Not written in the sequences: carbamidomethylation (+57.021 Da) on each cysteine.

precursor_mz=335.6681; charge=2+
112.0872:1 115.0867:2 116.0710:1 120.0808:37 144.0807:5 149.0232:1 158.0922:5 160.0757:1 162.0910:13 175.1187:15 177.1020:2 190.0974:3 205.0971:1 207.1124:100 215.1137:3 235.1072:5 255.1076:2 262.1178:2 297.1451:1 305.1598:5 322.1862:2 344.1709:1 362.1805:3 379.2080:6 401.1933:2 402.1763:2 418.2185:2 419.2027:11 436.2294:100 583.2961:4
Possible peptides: {"SFGGFR": "very high"}
Formula: C31H43N9O8 | Calculated monoisotopic mass: 669.3235 Da | Precursor error: -2.7 ppm | From protein: Zinc finger protein 219 (ZNF219, Q9P2Y4) | Measured neutral mass: 669.322 Da | Order taken from the database: none
Explained peaks:
175.1187,y1
322.1862,y2
379.2080,y3
436.2294,y4
583.2961,y5
235.1072,b2
158.0922,y1-NH3
305.1598,y2-NH3
362.1805,y3-NH3
418.2185,y4-H2O
419.2027,y4-NH3
207.1124,a2
177.1020,int(FG-CO)
205.0971,int(FG)
262.1178,int(FGG)
112.0872,immonium R-NH3
120.0808,immonium F

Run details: The sample material stems from Homo sapiens. Protease for the digest: trypsin. Tandem mass spectra were obtained by HCD.